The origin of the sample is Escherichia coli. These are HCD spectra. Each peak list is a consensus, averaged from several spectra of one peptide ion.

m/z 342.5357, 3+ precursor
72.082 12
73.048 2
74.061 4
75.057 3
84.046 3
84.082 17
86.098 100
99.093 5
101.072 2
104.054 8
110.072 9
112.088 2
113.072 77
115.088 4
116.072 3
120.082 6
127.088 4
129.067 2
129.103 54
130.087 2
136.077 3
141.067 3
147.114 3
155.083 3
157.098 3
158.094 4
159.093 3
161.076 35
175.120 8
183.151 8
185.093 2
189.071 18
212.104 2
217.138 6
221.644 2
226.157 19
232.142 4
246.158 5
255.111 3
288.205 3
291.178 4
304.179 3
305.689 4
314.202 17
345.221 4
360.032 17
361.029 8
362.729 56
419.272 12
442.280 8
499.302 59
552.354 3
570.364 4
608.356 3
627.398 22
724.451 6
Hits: {"GMLPKGPLGR": 0.99}
Modified residues: none | Elemental formula: C45H80N14O11S | Explained intensity: 60% | Backbone bonds with an ion: 7 of 9 | From protein: Large ribosomal subunit protein uL13 (rplM, P0AA10) | Taxon: Escherichia coli | Order taken from the database: G1-M2, P7-L8
Interpreted peaks: 84.082 -> imm K-NH3, 86.098 -> imm L/I, 104.054 -> imm M, 112.088 -> imm R-NH3, 127.088 -> int. GP-CO, 155.083 -> int. GP, 158.094 -> y1-NH3, 161.076 -> a2, 175.120 -> y1, 189.071 -> b2, 221.644 -> y4^2+, 226.157 -> int. PK, 232.142 -> y2, 305.689 -> y6-NH3^2+, 314.202 -> y6^2+, 362.729 -> y7^2+, 419.272 -> y8^2+, 442.280 -> y4, 499.302 -> y5, 627.398 -> y6, 724.451 -> y7